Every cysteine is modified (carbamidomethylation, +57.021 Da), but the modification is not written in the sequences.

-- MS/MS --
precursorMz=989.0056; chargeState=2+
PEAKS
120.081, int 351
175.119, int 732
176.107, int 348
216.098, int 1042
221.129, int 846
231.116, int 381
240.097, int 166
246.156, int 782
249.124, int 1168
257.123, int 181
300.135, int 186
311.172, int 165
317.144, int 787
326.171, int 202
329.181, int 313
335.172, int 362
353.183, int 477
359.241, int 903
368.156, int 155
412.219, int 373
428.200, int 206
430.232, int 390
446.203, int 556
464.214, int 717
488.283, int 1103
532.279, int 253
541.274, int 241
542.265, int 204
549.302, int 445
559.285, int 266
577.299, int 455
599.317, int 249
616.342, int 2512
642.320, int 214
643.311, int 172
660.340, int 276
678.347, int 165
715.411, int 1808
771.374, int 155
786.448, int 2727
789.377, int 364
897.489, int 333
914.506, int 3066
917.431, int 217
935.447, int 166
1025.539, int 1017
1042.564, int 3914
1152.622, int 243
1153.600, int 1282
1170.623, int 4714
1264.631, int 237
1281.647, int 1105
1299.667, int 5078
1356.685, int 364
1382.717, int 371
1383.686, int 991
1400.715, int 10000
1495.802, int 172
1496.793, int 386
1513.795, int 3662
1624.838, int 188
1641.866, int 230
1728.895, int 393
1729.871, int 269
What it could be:
#1 FTSQLTEQQQAVQELAR, probability 0.99
Mods: none; Elemental formula: C84H137N25O30; Calculated mass: 1975.9963 Da; Share of listed intensity explained: 91%; Measured neutral mass: 1975.997 Da
Identified fragments:
  175.119 y1
  246.156 y2
  359.241 y3
  488.283 y4
  616.342 y5
  715.411 y6
  786.448 y7
  914.506 y8
  1042.564 y9
  1170.623 y10
  1299.667 y11
  1400.715 y12
  1513.795 y13
  1641.866 y14
  1728.895 y15
  249.124 b2
  464.214 b4
  577.299 b5
  678.347 b6
  935.447 b8
  599.317 y5-NH3
  897.489 y8-NH3
  1025.539 y9-NH3
  1152.622 y10-H2O
  1153.600 y10-NH3
  1281.647 y11-H2O
  1383.686 y12-NH3
  1495.802 y13-H2O
  1624.838 y14-NH3
  231.116 b2-H2O
  446.203 b4-H2O
  559.285 b5-H2O
  660.340 b6-H2O
  789.377 b7-H2O
  917.431 b8-H2O
  221.129 a2
  549.302 a5
  216.098 internal SQ
  257.123 internal QQ
  311.172 internal SQL-H2O
  317.144 internal TSQ
  329.181 internal SQL
  430.232 internal TSQL
  120.081 F immonium

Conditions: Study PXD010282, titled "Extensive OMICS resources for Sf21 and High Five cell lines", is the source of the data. Species listed for the study: Spodoptera frugiperda and Trichoplusia ni. Conditions of this sample: strain: High Five; material: cells; extract: tryptic peptides, high pH reversed-phase prefractionated; method: MaxQuant Andromeda peak list, HCD FTMS. enzyme=trypsin. Fragment peaks have been charge-reduced to 1+ wherever their charge could be determined.